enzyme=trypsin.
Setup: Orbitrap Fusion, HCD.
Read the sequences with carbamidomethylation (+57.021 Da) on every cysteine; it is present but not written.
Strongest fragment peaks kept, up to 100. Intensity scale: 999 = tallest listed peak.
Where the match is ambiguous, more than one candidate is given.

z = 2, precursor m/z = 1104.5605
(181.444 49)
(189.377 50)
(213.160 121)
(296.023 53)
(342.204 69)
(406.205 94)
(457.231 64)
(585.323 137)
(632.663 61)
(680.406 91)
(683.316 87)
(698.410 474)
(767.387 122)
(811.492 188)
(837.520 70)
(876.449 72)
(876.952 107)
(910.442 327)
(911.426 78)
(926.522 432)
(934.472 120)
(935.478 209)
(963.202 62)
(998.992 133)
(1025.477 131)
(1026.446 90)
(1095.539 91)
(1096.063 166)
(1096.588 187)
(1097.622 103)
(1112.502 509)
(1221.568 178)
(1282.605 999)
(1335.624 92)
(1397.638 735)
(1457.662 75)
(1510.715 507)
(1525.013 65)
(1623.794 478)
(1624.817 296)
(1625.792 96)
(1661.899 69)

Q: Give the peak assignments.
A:
  406.205 y4
  683.316 y6 +NY
  910.442 y8 +VQ
  1025.477 y9 +D
  1112.502 y10 +S
  1282.605 y12 +GI
  1397.638 y13 +D
  1510.715 y14 +I
  1623.794 y15 +L
  876.449 y16^2 +K
  213.160 b2 +LV
  342.204 b3 +E
  457.231 b4 +D
  585.323 b5 +K
  698.410 b6 +L
  811.492 b7 +I
  926.522 b8 +D
  680.406 b6-18
  1096.063 precursor-17^2
  876.952 y16^2+i

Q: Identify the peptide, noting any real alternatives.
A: LVEDKLIDGISDVQNYSSGR (99%)

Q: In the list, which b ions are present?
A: b2, b3, b4, b5, b6, b7 and b8.

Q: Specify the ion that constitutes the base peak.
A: Assignment for m/z 1282.605: y12, i.e. the last 12 residues (GISDVQNYSSGR), charge 1+.

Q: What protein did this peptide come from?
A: DNA topoisomerase (ATP-hydrolyzing) (gyrA, A0A0D8FTI6), residues 284 to 303.